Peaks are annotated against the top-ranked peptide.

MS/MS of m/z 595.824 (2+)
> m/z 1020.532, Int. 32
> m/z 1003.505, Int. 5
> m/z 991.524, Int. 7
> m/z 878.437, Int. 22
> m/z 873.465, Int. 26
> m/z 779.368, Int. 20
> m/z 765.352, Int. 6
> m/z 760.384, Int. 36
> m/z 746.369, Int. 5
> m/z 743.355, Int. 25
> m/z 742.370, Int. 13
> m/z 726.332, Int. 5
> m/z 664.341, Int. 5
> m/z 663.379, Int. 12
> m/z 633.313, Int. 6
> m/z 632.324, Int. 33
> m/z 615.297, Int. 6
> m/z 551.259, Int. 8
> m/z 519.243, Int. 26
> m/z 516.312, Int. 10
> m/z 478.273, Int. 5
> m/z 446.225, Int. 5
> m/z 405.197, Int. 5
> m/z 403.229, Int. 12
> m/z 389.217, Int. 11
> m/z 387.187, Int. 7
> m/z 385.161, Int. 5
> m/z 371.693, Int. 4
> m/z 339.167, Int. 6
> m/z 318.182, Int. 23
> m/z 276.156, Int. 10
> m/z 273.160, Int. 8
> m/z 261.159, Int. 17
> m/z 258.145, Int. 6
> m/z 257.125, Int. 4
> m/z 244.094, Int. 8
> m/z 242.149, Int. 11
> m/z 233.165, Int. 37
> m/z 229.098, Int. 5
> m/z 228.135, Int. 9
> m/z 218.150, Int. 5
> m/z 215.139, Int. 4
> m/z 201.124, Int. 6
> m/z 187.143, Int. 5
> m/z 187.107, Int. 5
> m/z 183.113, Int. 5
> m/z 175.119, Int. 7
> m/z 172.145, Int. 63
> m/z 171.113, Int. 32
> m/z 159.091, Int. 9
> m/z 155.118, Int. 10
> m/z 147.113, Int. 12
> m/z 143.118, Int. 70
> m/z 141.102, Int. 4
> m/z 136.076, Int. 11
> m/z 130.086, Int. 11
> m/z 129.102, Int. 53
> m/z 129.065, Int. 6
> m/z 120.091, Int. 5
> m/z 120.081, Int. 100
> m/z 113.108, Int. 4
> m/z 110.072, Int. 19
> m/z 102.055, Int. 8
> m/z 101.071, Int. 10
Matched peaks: 147.113: y1, 276.156: y2, 405.197: y3, 519.243: y4, 632.324: y5, 760.384: y6, 873.465: y7, 1020.532: y8, 171.113: b2, 318.182: b3, 129.102: y1-H2O, 130.086: y1-NH3, 258.145: y2-H2O, 387.187: y3-H2O, 615.297: y5-NH3, 742.370: y6-H2O, 743.355: y6-NH3, 371.693: y6-H2O^2, 1003.505: y8-NH3, 143.118: a2, 228.135: internal LN, 233.165: internal FL-CO, 242.149: internal LQ, 244.094: internal NE, 261.159: internal FL, 389.217: internal FLQ, 101.071: imm. Q, 102.055: imm. E, 120.081: imm. F
Candidates:
  AVFLQLNEEK, very strong
Modifications: none; Molecular formula: C54H87N13O17; Matched intensity: 66%; Bonds covered: 8 of 9; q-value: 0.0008; Order not shown by the fragments: A1-V2

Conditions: The sample was digested using trypsin.